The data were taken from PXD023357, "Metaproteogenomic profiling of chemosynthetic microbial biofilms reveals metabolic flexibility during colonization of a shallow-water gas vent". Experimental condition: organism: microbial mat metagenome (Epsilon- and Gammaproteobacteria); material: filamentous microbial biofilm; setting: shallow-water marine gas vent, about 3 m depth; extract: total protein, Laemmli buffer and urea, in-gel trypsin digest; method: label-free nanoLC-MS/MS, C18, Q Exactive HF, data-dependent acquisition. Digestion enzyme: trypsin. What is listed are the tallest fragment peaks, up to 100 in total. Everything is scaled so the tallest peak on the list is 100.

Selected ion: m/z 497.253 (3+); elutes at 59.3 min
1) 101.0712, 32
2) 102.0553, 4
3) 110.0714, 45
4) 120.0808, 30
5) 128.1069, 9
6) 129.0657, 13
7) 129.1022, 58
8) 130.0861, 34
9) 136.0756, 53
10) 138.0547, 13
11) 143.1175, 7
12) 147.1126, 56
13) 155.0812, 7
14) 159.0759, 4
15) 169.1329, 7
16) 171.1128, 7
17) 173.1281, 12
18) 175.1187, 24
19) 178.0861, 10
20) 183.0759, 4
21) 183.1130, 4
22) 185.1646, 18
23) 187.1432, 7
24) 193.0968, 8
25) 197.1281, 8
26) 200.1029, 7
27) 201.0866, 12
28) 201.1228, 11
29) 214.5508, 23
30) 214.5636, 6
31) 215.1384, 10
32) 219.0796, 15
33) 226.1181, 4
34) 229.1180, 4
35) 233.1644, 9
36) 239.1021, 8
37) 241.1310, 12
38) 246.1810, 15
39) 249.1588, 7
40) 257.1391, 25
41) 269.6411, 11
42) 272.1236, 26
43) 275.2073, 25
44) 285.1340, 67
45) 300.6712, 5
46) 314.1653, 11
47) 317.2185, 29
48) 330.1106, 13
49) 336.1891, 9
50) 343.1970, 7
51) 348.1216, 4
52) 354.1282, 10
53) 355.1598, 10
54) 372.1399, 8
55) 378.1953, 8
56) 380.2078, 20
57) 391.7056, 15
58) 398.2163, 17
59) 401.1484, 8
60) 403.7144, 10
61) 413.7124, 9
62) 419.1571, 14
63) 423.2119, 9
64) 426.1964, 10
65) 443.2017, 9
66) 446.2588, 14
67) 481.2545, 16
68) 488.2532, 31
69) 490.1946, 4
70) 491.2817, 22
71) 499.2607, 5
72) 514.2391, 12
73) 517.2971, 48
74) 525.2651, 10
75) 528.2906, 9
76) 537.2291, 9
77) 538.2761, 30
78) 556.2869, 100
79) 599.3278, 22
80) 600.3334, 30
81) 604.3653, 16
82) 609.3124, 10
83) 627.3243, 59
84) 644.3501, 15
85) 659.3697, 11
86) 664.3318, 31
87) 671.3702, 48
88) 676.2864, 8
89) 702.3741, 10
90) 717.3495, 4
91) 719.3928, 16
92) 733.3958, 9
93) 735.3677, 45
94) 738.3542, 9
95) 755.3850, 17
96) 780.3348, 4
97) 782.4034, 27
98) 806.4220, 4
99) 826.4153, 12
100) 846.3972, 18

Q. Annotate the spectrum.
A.
147.11,y1 +K
246.18,y2 +V
317.22,y3 +A
446.26,y4 +E
517.30,y5 +A
664.33,y6 +M[+15.9949]
735.37,y7 +A
285.13,b2 +HF
398.22,b3 +I
499.26,b4 +T
556.29,b5 +G
627.32,b6 +A
314.17,b6(2+)
755.39,b7 +Q
378.20,b7(2+)
826.42,b8 +A
413.71,b8(2+)
129.10,y1-H2O
130.09,y1-NH3
600.33,y6-CH4SO
671.37,y7-CH4SO
846.40,y8-NH3
423.21,y8-H2O(2+)
380.21,b3-H2O
481.25,b4-H2O
241.13,b4-H2O(2+)
538.28,b5-H2O
269.64,b5-H2O(2+)
609.31,b6-H2O
738.35,b7-NH3
514.24,b10-NH3(2+)
257.14,a2
528.29,a5
599.33,a6
129.07,GA internal
143.12,AV-CO internal
159.08,TG internal
171.11,AV internal
183.08,AE-H2O internal
187.14,IT-CO internal
197.13,IT-H2O internal
200.10,AQ internal
201.09,AE internal
215.14,IT internal
219.08,AM[+15.9949] internal
272.12,AEA internal
330.11,M[+15.9949]AE-H2O internal
343.20,ITGA internal
348.12,M[+15.9949]AE internal
419.16,AM[+15.9949]AE internal
101.07,imm(Q)
102.06,imm(E)
110.07,imm(H)
120.08,imm(F)

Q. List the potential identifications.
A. HFITGAQAM[+15.9949]AEAVK
Probability: 99%

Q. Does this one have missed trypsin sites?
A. No missed cleavages.

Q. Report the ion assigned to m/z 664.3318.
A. It is y6 at m/z 664.3318: the last 6 residues (MAEAVK), charge 1+.